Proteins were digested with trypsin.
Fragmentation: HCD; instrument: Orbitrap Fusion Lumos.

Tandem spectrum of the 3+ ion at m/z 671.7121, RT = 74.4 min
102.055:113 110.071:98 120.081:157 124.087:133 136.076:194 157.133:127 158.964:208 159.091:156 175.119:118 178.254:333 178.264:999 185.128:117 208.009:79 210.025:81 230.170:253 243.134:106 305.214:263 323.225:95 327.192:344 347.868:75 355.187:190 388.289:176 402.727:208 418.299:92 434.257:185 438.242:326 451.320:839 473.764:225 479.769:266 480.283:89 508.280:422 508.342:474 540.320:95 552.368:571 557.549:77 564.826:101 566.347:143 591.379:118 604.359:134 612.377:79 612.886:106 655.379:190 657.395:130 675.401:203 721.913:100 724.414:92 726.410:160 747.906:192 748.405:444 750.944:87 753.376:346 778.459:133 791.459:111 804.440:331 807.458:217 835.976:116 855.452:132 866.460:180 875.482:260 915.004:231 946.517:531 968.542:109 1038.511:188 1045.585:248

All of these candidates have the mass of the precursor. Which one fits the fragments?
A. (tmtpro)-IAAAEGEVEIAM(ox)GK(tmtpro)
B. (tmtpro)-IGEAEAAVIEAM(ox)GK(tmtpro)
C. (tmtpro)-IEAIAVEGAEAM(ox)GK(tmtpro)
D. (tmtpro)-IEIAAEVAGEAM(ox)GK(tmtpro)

Answer B: (tmtpro)-IGEAEAAVIEAM(ox)GK(tmtpro).

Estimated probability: 0.99
What each peak is: imm. E (102.055), whole tag (305.214), b1 (418.299), y1 (451.320), y2 (508.342), y3-CH4SO (591.379), b3 (604.359), y3 (655.379), b4-H2O (657.395), b4 (675.401), y4 (726.410), y5-CH4SO (791.459), b5 (804.440), y5 (855.452), b6 (875.482), b7 (946.517), y6 (968.542), b8 (1045.585)